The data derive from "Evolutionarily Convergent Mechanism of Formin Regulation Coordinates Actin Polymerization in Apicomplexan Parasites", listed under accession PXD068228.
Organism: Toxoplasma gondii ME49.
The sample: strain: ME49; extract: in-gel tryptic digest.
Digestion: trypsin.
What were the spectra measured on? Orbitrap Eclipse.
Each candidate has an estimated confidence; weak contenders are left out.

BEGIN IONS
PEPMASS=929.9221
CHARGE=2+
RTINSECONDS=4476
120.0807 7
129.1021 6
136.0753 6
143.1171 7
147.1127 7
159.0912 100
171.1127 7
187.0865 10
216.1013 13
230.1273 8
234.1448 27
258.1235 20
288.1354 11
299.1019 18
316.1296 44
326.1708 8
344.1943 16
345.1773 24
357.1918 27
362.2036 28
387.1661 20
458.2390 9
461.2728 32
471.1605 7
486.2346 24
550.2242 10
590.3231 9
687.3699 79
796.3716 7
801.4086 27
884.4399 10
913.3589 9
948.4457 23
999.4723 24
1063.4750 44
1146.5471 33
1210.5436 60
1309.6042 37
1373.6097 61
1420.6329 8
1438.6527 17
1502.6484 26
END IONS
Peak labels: 120.0807 immonium F, 129.1021 y1-H2O, 136.0753 immonium Y, 143.1171 a2, 147.1127 y1, 159.0912 immonium W, 171.1127 b2, 230.1273 internal-AW-CO, 234.1448 y2, 258.1235 internal-AW, 288.1354 internal-WE-CO, 316.1296 internal-WE, 326.1708 internal-PEV, 344.1943 y3-H2O, 345.1773 y3-NH3, 357.1918 b3, 362.2036 y3, 387.1661 internal-AWE, 458.2390 a4, 461.2728 y4, 486.2346 b4, 687.3699 y6, 796.3716 b6, 801.4086 y7, 948.4457 y8, 999.4723 y9-CH4SO, 1063.4750 y9, 1146.5471 y10-CH4SO, 1210.5436 y10, 1309.6042 y11-CH4SO, 1373.6097 y11, 1438.6527 y12-CH4SO, 1502.6484 y12
Possible identities:
1. VAWEYFDM[Oxidation]NPEVQSK | 99%
Theoretical neutral mass: 1857.8244 Da
Share of listed intensity explained: 90%
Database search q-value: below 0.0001
From protein: Mitotic checkpoint protein, BUB3 family protein (TGME49_245470, A0A125YYJ8)
Residues: 206-220
Species: Toxoplasma gondii
Observed mass: 1857.830 Da